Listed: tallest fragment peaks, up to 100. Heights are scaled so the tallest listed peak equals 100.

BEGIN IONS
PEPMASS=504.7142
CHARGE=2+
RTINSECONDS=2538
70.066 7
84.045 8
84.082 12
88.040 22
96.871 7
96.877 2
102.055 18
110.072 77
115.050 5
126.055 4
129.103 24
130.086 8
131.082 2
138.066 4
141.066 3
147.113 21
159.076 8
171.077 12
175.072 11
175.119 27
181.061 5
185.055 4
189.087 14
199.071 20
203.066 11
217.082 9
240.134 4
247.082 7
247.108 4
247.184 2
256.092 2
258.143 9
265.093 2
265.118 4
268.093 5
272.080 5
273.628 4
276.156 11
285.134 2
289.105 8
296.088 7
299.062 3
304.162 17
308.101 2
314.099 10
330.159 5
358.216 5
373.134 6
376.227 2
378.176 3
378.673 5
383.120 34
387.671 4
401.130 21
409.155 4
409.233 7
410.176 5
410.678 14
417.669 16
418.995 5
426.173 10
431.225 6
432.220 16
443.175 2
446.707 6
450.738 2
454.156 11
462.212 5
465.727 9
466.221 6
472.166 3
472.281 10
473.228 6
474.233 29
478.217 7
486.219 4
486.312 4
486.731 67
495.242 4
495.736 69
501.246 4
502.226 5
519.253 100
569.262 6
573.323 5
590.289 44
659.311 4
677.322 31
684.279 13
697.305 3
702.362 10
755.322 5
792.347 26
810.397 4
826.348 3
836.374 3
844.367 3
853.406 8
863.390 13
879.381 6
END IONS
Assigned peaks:
175.12 y1 +R
304.16 y2 +E
432.22 y3 +Q
519.25 y4 +S
590.29 y5 +A
677.32 y6 +S
792.35 y7 +D
879.38 y8 +S
217.08 b2 +ES
501.25 y4-H2O
502.23 y4-NH3
659.31 y6-H2O
330.16 y6-H2O++
387.67 y7-H2O++
199.07 b2-H2O
314.10 b3-H2O
401.13 b4-H2O
472.17 b5-H2O
102.06 a1
189.09 a2
84.05 imm E-H2O
88.04 imm D
Leading candidate: ESDSASQER
Certainty: 0.99
Formula: C37H61N13O20
Theoretical neutral mass: 1007.4156 Da
Mass error: -1.7 ppm
Share of listed intensity explained: 35%
Bond coverage: 8 of 8
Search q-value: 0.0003

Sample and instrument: Recorded for this sample: organism: Synechococcus; treatment: cyanophage infection. The sample was digested using trypsin. Spectra from Q Exactive, fragmentation method HCD.